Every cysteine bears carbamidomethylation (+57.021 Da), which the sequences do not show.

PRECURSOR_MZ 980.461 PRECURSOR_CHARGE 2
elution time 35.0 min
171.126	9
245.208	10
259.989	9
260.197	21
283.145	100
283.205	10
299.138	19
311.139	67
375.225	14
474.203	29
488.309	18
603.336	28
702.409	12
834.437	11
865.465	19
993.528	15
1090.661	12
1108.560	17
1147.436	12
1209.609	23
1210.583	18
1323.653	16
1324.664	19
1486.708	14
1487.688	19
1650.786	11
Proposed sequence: YFYYNTDQYVDLDLK
Estimated probability: 0.99
Modifications: none | Calculated monoisotopic mass: 1958.8938 Da | Explained intensity: 75% | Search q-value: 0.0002 | Measured neutral mass: 1958.907 Da | Residues whose order the peaks leave open: Y1-F2, L14-K15
What each peak is: y2 = 260.197 | a2 = 283.145 | b2 = 311.139 | y3 = 375.225 | b3 = 474.203 | y4 = 488.309 | y5 = 603.336 | y6 = 702.409 | y7 = 865.465 | y8 = 993.528 | y9 = 1108.560 | y10 = 1209.609 | y11 = 1323.653 | y11 isotope = 1324.664 | y12 = 1486.708

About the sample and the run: Recorded for this sample: organism: Plasmodium falciparum; strain: NF54; extract: streptavidin pull-down of biotinylated proteins; method: nanoLC-MS/MS Orbitrap Exploris 480 DDA positive mode. The sample was digested using trypsin. Ion dissociation was performed by HCD.